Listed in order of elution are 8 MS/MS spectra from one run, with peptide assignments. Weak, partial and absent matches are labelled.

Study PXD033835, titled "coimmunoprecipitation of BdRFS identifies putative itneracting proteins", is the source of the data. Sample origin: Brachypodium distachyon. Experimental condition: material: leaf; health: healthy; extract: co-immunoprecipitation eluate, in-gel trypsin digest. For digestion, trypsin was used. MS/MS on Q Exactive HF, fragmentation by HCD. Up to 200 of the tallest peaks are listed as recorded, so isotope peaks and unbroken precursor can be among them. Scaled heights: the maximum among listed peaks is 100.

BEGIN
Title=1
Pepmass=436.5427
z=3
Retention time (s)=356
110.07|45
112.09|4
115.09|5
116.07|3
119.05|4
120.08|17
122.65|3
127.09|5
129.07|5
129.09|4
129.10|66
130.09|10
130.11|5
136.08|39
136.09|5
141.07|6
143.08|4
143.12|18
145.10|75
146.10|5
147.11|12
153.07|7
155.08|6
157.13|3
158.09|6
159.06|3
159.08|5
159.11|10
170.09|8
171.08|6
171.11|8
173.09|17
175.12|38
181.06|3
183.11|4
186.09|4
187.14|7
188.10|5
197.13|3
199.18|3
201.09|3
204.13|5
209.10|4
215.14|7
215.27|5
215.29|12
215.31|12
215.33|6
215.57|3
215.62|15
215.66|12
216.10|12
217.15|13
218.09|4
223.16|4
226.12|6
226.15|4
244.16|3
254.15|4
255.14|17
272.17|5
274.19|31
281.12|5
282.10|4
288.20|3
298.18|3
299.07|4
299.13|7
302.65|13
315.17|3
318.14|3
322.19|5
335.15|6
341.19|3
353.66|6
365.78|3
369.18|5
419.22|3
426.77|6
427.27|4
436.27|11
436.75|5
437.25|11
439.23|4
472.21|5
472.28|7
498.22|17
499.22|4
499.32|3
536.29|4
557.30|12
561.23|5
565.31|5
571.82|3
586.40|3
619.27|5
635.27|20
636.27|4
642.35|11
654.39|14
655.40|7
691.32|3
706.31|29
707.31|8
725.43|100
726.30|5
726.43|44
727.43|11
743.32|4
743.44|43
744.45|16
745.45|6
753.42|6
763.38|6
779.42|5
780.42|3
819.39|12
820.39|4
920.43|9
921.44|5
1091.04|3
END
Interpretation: TANTTLAHYC(cam)R (confident)
Peak assignments: 110.07 = immonium H | 112.09 = immonium R-NH3 | 136.08 = immonium Y | 145.10 = a2+ | 146.10 = a2+ M+1 | 155.08 = b2-H2O+ | 158.09 = y1-NH3+ | 173.09 = b2+ | 175.12 = y1+ | 318.14 = y4++ | 322.19 = int. LAH | 335.15 = y2+ | 353.66 = y5++ | 472.21 = b5-NH3+ | 498.22 = y3+ | 499.22 = y3+ M+1 | 635.27 = y4+ | 636.27 = y4+ M+1 | 706.31 = y5+ | 707.31 = y5+ M+1 | 819.39 = y6+ | 820.39 = y6+ M+1 | 920.43 = y7+ | 921.44 = y7+ M+1

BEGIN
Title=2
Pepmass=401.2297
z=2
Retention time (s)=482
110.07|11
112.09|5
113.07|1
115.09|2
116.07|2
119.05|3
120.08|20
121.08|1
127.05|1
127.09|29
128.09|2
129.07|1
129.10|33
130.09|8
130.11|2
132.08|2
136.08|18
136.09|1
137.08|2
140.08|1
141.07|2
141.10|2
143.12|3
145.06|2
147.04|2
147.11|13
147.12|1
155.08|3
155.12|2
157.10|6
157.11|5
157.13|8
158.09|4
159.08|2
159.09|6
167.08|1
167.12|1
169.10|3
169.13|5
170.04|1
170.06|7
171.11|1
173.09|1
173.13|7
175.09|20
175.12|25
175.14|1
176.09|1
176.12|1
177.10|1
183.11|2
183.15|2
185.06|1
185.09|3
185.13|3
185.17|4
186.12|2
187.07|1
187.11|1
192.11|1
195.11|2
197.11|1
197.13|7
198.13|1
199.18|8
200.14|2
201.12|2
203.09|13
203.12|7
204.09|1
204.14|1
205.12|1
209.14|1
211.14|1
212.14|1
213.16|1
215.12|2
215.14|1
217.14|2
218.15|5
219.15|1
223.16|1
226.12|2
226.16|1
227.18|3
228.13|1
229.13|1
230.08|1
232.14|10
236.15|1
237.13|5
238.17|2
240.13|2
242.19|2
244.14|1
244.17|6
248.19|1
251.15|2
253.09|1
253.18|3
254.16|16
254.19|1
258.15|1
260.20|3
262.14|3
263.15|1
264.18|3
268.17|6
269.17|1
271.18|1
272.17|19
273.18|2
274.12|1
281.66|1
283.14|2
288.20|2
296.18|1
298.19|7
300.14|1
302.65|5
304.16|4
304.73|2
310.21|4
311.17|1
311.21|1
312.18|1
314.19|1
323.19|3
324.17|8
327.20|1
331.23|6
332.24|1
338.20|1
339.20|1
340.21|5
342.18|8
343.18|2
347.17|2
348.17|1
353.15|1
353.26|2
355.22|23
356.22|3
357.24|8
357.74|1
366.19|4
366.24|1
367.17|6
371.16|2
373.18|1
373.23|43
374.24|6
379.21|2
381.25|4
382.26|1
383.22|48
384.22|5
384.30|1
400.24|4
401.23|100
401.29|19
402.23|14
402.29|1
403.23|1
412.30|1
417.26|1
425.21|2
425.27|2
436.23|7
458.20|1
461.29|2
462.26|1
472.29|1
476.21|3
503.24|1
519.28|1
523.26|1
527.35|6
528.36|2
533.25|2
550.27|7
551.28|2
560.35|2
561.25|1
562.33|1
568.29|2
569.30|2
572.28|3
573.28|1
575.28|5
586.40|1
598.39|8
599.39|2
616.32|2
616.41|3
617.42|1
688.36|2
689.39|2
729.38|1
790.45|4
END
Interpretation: ILVEN(deam)GR (fairly confident)
Peak assignments: 112.09 = immonium R-NH3 | 158.09 = y1-NH3+ | 175.12 = y1+ | 176.12 = y1+ M+1 | 199.18 = a2+ | 215.12 = y2-NH3+ | 227.18 = b2+ | 232.14 = y2+ | 347.17 = y3+ | 348.17 = y3+ M+1 | 458.20 = y4-H2O+ | 476.21 = y4+ | 575.28 = y5+ | 688.36 = y6+

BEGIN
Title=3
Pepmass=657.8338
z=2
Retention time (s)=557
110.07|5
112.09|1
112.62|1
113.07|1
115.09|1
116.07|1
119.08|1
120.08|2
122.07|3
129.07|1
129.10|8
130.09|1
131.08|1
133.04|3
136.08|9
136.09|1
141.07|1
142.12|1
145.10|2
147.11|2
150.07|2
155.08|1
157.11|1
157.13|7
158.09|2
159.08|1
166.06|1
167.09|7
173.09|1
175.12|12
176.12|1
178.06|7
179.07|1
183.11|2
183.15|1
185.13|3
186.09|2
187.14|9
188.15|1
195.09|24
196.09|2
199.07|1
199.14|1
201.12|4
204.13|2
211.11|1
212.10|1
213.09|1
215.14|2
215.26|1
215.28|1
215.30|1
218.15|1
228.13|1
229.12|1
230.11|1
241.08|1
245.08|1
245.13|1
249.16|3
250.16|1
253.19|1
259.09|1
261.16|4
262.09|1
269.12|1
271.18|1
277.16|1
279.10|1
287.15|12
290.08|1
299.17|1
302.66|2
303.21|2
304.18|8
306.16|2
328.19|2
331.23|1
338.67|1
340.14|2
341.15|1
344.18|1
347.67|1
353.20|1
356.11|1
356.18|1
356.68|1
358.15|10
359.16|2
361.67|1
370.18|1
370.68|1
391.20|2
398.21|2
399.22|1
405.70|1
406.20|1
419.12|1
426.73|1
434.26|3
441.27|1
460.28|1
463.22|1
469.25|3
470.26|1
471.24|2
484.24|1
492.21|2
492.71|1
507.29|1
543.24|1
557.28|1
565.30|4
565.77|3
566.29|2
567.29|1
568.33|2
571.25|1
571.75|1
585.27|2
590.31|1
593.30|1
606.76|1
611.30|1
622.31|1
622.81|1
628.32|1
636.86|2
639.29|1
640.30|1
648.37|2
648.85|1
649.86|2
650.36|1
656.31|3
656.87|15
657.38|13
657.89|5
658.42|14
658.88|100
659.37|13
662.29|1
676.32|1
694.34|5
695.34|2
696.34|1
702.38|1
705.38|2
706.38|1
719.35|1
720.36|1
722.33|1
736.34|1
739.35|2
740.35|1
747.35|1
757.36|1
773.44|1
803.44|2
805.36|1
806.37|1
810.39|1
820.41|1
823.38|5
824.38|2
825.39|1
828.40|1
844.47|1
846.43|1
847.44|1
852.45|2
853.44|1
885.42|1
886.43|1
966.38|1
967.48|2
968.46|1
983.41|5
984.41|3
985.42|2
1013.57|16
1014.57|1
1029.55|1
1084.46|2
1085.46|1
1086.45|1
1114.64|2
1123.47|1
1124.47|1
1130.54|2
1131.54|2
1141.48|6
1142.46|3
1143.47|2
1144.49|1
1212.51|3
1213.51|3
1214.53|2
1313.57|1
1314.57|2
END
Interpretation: ALYDFHVAHGGK (confident)
Peak assignments: 110.07 = immonium H | 120.08 = immonium F | 129.10 = y1-H2O+ | 130.09 = y1-NH3+ | 136.08 = immonium Y | 147.11 = y1+ | 157.13 = a2+ | 185.13 = b2+ | 204.13 = y2+ | 261.16 = y3+ | 353.20 = y7++ | 398.21 = y4+ | 426.73 = y8++ | 463.22 = b4+ | 469.25 = y5+ | 470.26 = y5+ M+1 | 484.24 = y9++ | 565.77 = y10++ | 568.33 = y6+ | 622.31 = y11++ | 622.81 = y11++ M+1 | 705.38 = y7+ | 706.38 = y7+ M+1 | 719.35 = a6+ | 747.35 = b6+ | 828.40 = b7-H2O+ | 852.45 = y8+ | 967.48 = y9+ | 1130.54 = y10+ | 1131.54 = y10+ M+1

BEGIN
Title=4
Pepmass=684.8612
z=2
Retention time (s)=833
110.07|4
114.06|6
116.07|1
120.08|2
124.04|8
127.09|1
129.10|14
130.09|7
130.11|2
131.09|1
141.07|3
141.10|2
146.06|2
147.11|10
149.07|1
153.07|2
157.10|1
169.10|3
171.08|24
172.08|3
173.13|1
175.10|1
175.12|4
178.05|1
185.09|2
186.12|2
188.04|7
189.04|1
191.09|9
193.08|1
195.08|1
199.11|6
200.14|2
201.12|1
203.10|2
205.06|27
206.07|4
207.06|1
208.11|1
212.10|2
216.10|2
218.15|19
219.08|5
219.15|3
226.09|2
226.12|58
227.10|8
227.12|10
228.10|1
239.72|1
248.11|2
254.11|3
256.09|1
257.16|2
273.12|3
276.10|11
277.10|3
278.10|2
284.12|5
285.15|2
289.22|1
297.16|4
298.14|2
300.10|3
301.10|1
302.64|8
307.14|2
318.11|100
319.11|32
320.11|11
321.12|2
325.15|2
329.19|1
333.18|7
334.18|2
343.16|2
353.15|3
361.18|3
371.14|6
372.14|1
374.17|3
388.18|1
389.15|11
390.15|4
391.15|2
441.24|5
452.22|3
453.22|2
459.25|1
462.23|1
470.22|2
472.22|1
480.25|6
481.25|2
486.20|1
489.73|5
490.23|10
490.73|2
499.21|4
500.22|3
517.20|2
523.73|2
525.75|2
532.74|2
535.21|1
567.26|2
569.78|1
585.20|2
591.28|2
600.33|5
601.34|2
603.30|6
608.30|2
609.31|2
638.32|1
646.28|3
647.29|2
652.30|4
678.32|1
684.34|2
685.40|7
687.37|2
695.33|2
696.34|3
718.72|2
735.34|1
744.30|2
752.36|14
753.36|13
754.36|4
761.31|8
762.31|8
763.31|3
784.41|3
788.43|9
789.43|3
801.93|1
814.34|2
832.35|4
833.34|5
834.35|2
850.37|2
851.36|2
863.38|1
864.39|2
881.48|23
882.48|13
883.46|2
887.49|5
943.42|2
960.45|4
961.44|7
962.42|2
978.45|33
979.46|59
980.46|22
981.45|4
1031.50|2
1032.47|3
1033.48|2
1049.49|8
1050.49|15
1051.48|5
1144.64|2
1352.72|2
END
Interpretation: TTNGLPPSPGEGLK at M+1 (tentative); or TTN(deam)GLPPSPGEGLK (doubtful)
Peak assignments (first sequence): 129.10 = y1-H2O+ | 130.09 = y1-NH3+ | 130.11 = y1-H2O+ M+1 | 131.09 = y1-NH3+ M+1 | 147.11 = y1+ | 175.10 = a2+ | 185.09 = b2-H2O+ | 203.10 = b2+ | 374.17 = b4+ | 441.24 = y9++ | 470.22 = b5-NH3+ | 600.33 = y6+ | 687.37 = y7+ | 784.41 = y8+ | 881.48 = y9+ | 882.48 = y9+ M+1 | 1033.48 = b11-H2O+

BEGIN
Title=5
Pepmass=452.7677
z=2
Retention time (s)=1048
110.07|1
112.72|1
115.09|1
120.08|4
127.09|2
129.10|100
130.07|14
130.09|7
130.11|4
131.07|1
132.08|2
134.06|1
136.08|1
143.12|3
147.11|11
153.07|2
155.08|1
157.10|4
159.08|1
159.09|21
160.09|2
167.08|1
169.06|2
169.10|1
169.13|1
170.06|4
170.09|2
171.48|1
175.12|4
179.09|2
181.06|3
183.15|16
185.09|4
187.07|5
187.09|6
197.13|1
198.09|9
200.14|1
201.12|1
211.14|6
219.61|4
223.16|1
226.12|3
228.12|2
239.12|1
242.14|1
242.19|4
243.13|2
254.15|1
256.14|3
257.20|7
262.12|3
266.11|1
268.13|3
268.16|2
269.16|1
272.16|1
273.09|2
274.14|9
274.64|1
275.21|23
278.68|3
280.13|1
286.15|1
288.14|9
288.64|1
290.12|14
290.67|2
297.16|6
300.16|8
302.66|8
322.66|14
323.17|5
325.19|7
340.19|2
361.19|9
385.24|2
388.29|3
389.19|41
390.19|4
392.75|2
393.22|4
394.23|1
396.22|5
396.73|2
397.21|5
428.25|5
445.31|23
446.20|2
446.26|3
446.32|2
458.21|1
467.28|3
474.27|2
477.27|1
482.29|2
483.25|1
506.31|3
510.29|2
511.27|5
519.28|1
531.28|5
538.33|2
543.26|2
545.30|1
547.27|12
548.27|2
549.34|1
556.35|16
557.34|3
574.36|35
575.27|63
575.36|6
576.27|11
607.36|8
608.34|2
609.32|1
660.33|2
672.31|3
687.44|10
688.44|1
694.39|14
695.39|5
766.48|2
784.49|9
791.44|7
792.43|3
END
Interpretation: IPSTIFAR (fairly confident)
Peak assignments: 120.08 = immonium F | 175.12 = y1+ | 183.15 = a2+ | 211.14 = b2+ | 393.22 = y3+ | 394.23 = y3+ M+1 | 396.22 = y7++ | 396.73 = y7++ M+1 | 506.31 = y4+ | 607.36 = y5+ | 694.39 = y6+ | 695.39 = y6+ M+1 | 791.44 = y7+

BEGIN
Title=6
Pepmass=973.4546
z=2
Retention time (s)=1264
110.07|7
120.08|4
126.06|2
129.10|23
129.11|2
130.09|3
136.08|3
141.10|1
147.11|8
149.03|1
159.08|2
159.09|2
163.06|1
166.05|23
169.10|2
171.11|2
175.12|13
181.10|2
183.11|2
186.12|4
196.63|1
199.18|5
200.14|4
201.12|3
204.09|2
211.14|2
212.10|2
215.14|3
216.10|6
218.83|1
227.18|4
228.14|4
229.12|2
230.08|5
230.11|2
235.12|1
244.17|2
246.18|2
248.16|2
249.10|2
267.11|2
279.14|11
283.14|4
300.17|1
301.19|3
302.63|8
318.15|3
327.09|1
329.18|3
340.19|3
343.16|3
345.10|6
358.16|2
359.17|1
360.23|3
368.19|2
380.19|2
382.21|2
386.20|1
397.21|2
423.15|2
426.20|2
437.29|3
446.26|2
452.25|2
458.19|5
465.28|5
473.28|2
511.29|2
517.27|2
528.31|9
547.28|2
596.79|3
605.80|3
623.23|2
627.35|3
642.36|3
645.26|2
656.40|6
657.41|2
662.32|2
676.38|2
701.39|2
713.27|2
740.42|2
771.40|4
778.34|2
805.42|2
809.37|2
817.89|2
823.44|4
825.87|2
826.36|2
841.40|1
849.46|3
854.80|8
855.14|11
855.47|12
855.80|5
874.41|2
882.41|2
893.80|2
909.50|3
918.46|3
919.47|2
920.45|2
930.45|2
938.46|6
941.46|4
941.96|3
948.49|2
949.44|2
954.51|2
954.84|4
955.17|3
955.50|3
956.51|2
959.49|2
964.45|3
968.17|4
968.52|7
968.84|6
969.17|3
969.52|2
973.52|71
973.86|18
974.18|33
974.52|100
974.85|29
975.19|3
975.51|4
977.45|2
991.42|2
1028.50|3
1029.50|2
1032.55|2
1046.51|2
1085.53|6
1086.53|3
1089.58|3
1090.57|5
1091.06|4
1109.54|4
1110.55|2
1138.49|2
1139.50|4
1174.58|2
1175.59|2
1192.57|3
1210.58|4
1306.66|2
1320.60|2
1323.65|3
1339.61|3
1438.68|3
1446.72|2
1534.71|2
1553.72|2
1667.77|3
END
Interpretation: TGGLYDTVFDVDDDKER at M+1 (tentative)
Peak assignments: 120.08 = immonium F | 129.11 = immonium R | 136.08 = immonium Y | 159.08 = b2+ | 175.12 = y1+ | 216.10 = b3+ | 301.19 = a4+ | 329.18 = b4+ | 547.28 = y4+ | 662.32 = y5+ | 964.45 = parent-NH3++ | 991.42 = y8+ | 1138.49 = y9+ | 1139.50 = y9+ M+1 | 1320.60 = y11-H2O+

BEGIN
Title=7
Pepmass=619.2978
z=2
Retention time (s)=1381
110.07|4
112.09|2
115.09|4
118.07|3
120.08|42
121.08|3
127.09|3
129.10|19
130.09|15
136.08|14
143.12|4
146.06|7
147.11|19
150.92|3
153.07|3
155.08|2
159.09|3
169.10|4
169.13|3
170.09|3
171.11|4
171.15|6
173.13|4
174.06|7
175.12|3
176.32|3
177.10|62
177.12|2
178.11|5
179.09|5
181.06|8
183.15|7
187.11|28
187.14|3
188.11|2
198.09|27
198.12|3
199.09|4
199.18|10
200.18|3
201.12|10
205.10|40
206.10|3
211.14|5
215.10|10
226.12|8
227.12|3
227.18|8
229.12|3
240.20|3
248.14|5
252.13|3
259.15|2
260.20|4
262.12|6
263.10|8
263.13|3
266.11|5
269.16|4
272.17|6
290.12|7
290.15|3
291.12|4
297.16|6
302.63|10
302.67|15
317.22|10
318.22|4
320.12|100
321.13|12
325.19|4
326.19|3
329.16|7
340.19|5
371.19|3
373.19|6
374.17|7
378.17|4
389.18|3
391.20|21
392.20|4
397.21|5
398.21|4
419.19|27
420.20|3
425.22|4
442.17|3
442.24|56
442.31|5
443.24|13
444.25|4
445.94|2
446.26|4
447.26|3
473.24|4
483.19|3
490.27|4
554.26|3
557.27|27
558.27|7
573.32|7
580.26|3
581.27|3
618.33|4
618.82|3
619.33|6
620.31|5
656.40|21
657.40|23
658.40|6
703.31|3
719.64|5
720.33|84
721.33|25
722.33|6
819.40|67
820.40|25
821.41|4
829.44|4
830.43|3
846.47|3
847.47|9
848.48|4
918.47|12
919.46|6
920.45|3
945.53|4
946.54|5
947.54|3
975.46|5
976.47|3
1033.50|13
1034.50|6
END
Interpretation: GFDVVYDIN(-nh3)GR (leaning)
Peak assignments: 112.09 = immonium R-NH3 | 120.08 = immonium F | 121.08 = immonium F M+1 | 136.08 = immonium Y | 175.12 = y1+ | 177.10 = a2+ | 178.11 = a2+ M+1 | 187.11 = int. DV-CO | 188.11 = int. DV-CO M+1 | 201.12 = int. DI-CO | 205.10 = b2+ | 206.10 = b2+ M+1 | 215.10 = int. DV | 229.12 = int. DI | 263.10 = int. FD | 320.12 = b3+ | 321.13 = b3+ M+1 | 329.16 = y3+ | 378.17 = int. VYD | 391.20 = a4+ | 392.20 = a4+ M+1 | 419.19 = b4+ | 420.20 = b4+ M+1 | 425.22 = y4-NH3+ | 442.24 = y4+ | 443.24 = y4+ M+1 | 444.25 = y4+ M+2 | 557.27 = y5+ | 558.27 = y5+ M+1 | 720.33 = y6+ | 721.33 = y6+ M+1 | 722.33 = y6+ M+2 | 819.40 = y7+ | 820.40 = y7+ M+1 | 821.41 = y7+ M+2 | 918.47 = y8+ | 1033.50 = y9+ | 1034.50 = y9+ M+1

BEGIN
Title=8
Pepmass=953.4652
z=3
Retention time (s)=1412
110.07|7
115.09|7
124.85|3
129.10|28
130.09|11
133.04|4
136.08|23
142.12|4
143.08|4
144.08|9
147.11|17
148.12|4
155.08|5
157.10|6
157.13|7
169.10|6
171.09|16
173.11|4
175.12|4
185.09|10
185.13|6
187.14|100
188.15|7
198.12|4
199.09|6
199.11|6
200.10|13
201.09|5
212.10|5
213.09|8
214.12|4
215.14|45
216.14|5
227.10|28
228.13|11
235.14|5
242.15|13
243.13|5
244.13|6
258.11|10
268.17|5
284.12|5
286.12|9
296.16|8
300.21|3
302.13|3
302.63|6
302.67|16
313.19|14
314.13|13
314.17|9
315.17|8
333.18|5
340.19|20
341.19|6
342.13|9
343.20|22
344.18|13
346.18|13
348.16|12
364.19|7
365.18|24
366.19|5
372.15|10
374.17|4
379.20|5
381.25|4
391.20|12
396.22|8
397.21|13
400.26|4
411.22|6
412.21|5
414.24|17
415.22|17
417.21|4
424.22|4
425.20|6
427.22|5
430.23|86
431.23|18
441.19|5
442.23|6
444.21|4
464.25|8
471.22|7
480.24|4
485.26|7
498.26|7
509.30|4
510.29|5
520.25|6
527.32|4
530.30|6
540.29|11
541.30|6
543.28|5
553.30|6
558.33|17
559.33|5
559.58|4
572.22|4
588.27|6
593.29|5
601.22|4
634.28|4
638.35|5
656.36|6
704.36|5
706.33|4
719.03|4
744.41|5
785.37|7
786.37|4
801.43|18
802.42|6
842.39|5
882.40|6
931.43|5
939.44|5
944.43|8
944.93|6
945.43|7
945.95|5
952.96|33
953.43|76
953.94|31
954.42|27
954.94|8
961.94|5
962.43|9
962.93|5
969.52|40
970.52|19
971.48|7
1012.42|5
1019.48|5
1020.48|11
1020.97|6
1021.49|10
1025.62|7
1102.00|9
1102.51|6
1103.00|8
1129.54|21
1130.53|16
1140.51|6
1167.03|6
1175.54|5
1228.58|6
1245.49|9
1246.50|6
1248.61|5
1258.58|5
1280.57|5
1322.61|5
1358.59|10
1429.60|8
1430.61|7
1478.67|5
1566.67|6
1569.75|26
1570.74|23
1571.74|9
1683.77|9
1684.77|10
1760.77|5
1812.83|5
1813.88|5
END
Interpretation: TLQALQ(deam)YVQENPDEVC(cam)PAGWKPGEK (leaning); or TLQ(deam)ALQYVQENPDEVC(cam)PAGWKPGEK (doubtful); or TLQALQYVQENPDEVC(cam)PAGWKPGEK at M+1 (doubtful)
Peak assignments (first sequence): 129.10 = y1-H2O+ | 130.09 = y1-NH3+ | 133.04 = immonium C(cam) | 136.08 = immonium Y | 147.11 = y1+ | 148.12 = y1+ M+1 | 155.08 = int. PG | 157.13 = int. AL-CO | 169.10 = int. PA | 185.09 = int. PD-CO | 185.13 = int. AL | 187.14 = a2+ | 188.15 = a2+ M+1 | 200.10 = int. QA | 212.10 = int. NP | 213.09 = int. PD | 215.14 = b2+ | 216.14 = b2+ M+1 | 228.13 = int. VQ | 242.15 = int. LQ | 243.13 = int. LQ(deam) | 258.11 = int. QE | 284.12 = int. PGE | 313.19 = int. LQA | 314.17 = int. ALQ(deam) | 315.17 = y3-H2O+ | 333.18 = y3+ | 342.13 = int. PDE | 343.20 = b3+ | 364.19 = y6-NH3++ | 372.15 = int. QEN | 391.20 = int. YVQ | 396.22 = b4-H2O+ | 397.21 = b4-NH3+ | 412.21 = y4-H2O+ | 414.24 = b4+ | 430.23 = y4+ | 431.23 = y4+ M+1 | 442.23 = int. QALQ(deam) | 485.26 = y9++ | 509.30 = b5-H2O+ | 510.29 = b5-NH3+ | 527.32 = b5+ | 540.29 = int. PAGWK | 558.33 = y5+ | 559.33 = y5+ M+1 | 638.35 = b6-H2O+ | 656.36 = b6+ | 744.41 = y6+ | 785.37 = y14++ | 801.43 = y7+ | 842.39 = y15++ | 961.94 = y17-H2O++ | 962.43 = y17-NH3++ | 962.93 = y17-NH3++ M+1 | 969.52 = y9+ | 970.52 = y9+ M+1 | 1020.48 = y18++ | 1020.97 = y18++ M+1 | 1102.00 = y19++ | 1102.51 = y19++ M+1 | 1103.00 = y19++ M+2 | 1129.54 = y10+ | 1258.58 = y22++ | 1322.61 = y23++ | 1569.75 = y14+ | 1570.74 = y14+ M+1 | 1571.74 = y14+ M+2 | 1683.77 = y15+ | 1684.77 = y15+ M+1 | 1812.83 = y16+